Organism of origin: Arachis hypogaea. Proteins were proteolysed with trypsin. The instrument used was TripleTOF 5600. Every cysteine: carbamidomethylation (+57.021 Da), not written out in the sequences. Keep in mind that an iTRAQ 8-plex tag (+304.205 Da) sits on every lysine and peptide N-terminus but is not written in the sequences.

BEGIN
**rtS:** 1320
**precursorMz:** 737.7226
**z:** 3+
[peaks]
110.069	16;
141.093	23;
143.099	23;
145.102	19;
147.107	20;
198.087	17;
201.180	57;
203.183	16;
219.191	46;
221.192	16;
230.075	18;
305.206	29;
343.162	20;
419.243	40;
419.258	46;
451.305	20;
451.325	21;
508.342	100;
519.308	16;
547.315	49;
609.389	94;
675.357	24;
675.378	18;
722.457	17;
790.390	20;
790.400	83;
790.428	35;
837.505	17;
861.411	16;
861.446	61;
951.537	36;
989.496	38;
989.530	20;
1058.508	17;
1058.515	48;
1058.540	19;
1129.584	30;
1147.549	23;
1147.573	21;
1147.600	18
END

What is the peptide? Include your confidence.
NQQDAQSAINDLTGK
Estimated probability: 0.99

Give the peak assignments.
343.162 = internal IND | 419.258 = b1 | 451.325 = y1 | 508.342 = y2 | 547.315 = b2 | 609.389 = y3 | 675.378 = b3 | 790.400 = b4 | 837.505 = y5 | 861.446 = b5 | 951.537 = y6 | 989.496 = b6 | 1058.515 = b7-H2O | 1147.573 = b8

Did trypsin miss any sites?
None present.

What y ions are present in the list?
y1, y2, y3, y5 and y6.

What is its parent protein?
RRM domain-containing protein (Ahy_A01g001734, A0A445EPN4), residues 181 to 195; it is shared, with other genes numbering 1.

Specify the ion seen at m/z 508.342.
Ion y2 is the peak at m/z 508.342: the last 2 residues (GK), charge 1+.